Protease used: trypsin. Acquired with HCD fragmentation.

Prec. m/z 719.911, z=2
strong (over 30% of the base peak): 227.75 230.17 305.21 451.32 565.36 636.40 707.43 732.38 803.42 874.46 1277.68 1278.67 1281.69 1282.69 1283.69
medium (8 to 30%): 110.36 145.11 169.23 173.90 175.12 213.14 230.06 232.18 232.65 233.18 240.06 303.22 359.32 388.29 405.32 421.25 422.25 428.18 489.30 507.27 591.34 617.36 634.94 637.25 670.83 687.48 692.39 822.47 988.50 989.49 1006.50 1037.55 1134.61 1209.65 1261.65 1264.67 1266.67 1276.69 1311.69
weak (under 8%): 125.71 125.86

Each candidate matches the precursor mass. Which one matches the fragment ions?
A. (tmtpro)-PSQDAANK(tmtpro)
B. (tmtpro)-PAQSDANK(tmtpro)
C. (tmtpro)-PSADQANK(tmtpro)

Chosen: A ((tmtpro)-PSQDAANK(tmtpro)).

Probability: 99%
Explained peaks:
b4	732.38
cleaved tag	305.21
y4	707.43
y1	451.32
y2	565.36
b6	874.46
b5	803.42
y3	636.40
b2	489.30
b3	617.36
y5	822.47
b7	988.50